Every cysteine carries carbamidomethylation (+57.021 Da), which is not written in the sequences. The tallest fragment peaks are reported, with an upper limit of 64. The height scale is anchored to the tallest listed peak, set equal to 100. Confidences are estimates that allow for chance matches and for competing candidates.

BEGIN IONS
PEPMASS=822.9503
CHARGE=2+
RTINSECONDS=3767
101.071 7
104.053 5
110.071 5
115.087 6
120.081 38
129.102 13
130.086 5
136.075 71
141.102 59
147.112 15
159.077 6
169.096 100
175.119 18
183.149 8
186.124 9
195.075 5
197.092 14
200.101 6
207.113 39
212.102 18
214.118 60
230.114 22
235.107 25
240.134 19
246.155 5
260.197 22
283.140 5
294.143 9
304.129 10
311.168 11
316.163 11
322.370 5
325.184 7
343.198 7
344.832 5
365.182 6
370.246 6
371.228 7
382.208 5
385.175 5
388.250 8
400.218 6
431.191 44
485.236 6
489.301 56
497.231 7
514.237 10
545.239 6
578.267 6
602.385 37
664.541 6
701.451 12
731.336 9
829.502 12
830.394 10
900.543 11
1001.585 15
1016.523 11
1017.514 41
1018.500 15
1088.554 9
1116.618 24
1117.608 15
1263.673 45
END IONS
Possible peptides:
#1 VNPAFDTAQVITQLK - 0.99
Molecular formula: C74H121N19O23 | Theoretical neutral mass: 1643.8883 Da | Mass error: -1.4 ppm | Bonds covered: 13 of 14 | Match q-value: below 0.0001 | Protein match: Helicase HerA-like C-terminal domain-containing protein (HMPREF9195_00326, A0AA87NRK9) | Precursor neutral mass: 1643.886 Da | Order taken from the database: V1-N2
Identified fragments: 147.112 y1 +K, 260.197 y2 +L, 388.250 y3 +Q, 489.301 y4 +T, 602.385 y5 +I, 701.451 y6 +V, 829.502 y7 +Q, 900.543 y8 +A, 1001.585 y9 +T, 1116.618 y10 +D, 1263.673 y11 +F, 214.118 b2 +VN, 311.168 b3 +P, 382.208 b4 +A, 129.102 y1-H2O, 130.086 y1-NH3, 371.228 y3-NH3, 197.092 b2-NH3, 294.143 b3-NH3, 365.182 b4-NH3, 186.124 a2, 283.140 internal NPA, 316.163 internal PAF, 325.184 internal ITQ-H2O, 343.198 internal ITQ, 400.218 internal TAQV, 431.191 internal PAFD, 101.071 imm Q, 120.081 imm F

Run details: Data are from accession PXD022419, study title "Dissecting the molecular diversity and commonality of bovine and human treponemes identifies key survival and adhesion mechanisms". Recorded for this sample: material: cell pellet. The proteins were cleaved with trypsin. Note that the instrument was Q Exactive.